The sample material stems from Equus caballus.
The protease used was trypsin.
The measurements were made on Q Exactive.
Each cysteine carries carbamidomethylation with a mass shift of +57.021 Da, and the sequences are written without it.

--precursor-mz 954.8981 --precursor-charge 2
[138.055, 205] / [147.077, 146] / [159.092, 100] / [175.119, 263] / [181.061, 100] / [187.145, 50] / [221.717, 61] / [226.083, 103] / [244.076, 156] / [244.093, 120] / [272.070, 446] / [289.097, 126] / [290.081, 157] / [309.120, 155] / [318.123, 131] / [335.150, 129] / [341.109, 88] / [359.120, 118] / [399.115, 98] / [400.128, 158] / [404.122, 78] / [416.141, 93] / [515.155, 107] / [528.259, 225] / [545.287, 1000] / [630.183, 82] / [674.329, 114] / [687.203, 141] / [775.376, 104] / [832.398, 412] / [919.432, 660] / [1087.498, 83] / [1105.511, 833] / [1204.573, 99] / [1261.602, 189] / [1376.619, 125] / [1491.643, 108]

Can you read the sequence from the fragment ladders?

With a charge of 2+, the precursor at m/z 954.8981 amounts to 1907.782 Da as a neutral molecule.

y ladder from the C-terminus, baseline water + proton = 19.018:
y1 175.119: +156.101 = R
y2 335.150: +160.031 = C(+57.02)
y4 545.287: +210.137 = tentatively L/I + P, order unknown
y5 674.329: +129.042 = E
y6 775.376: +101.047 = T
y7 832.398: +57.022 = G
y8 919.432: +87.034 = S
y9 1105.511: +186.079 = W
y10 1204.573: +99.062 = V
y11 1261.602: +57.029 = G
y12 1376.619: +115.017 = D
y13 1491.643: +115.024 = D
Going from the last y ion to the whole peptide (MH+): 417.15 = a gap (residues unknown)

Combined: [417.15 Da]DDGVWSGTE[210.137 Da]CR. These steps give only the mass of each gap.

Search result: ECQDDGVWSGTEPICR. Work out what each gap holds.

EC(cam)Q weighs 417.132, for the gap of 417.15.
PI weighs 210.137, for the gap of 210.137.
Calculated mass 1907.778 Da; observed 1907.782 Da.

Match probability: 99%
Peak annotations: 159.092 immonium W | 175.119 y1 | 244.093 int(QD) | 272.070 b2-18 | 289.097 int(CQ) | 290.081 b2 | 318.123 y2-17 | 335.150 y2 | 359.120 int(QDD) | 400.128 b3-18 | 404.122 int(CQD) | 416.141 int(QDDG) | 515.155 b4-18 | 528.259 y4-17 | 545.287 y4 | 630.183 b5-18 | 674.329 y5 | 687.203 b6-18 | 775.376 y6 | 832.398 y7 | 919.432 y8 | 1087.498 y9-18 | 1105.511 y9 | 1204.573 y10 | 1261.602 y11 | 1376.619 y12 | 1491.643 y13